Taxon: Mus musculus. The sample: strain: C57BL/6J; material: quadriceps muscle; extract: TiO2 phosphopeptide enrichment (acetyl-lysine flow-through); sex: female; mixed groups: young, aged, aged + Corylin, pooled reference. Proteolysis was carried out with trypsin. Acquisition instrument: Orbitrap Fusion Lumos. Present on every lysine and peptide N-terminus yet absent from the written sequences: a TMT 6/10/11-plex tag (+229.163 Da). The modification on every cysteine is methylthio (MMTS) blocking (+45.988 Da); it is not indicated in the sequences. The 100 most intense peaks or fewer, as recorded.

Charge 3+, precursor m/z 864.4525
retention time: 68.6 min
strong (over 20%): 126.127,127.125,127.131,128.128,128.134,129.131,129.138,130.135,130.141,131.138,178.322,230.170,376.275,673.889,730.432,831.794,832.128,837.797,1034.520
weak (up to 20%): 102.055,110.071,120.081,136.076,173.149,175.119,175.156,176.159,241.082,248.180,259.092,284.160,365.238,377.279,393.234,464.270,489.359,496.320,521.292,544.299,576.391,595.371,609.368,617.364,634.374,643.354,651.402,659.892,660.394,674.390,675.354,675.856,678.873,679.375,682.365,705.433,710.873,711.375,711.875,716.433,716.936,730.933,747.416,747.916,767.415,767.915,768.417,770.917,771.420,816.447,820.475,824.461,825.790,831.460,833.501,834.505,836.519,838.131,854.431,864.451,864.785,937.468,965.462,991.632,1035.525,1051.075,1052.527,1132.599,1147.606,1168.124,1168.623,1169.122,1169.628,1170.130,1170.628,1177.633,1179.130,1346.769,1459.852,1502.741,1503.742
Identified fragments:
y1: 376.275
y2: 489.359
y3: 576.391
y4: 705.433
y5: 854.431
b1: 393.234
b2: 464.270
b3: 521.292
b4: 634.374
b5: 991.632
b5++: 496.320
b7++: 609.368
b8: 1346.769
b8++: 673.889
b9: 1459.852
b9++: 730.432
y6-H3PO4: 937.468
y7-H3PO4: 1034.520
y8-H3PO4: 1147.606
y11-H3PO4: 1502.741
y15-H3PO4++: 1051.075
b11-H3PO4++: 820.475
a1: 365.238
precursor-H3PO4+++: 831.794
precursor+++: 864.451
internal EE-H2O: 241.082
internal EE: 259.092
imm(E): 102.055
imm(Y): 136.076
cleaved tag: 230.170
reporter ion: 126.127
reporter ion: 127.125
reporter ion: 127.131
reporter ion: 128.128
reporter ion: 128.134
reporter ion: 129.131
reporter ion: 129.138
reporter ion: 130.135
reporter ion: 130.141
reporter ion: 131.138
y1 13C: 377.279
b8++ 13C: 674.390
b9++ 13C: 730.933
precursor-H3PO4+++ 13C: 832.128
precursor+++ 13C: 864.785
y7-H3PO4 13C: 1035.525
y11-H3PO4 13C: 1503.742
Candidate: YAGLKPEELPT[Phospho]CESLK [0.99]
Modified residues: phosphorylation on T11 | Theoretical neutral mass: 2590.3396 Da | Mass error: -1.5 ppm | Share of listed intensity explained: 68% | Backbone bonds with an ion: 13 of 15 | Source protein: Phosphoglycerate mutase 2 (Pgam2, O70250) | Protein's organism: Mus musculus | Order not shown by the fragments: P6-E7, P10-T11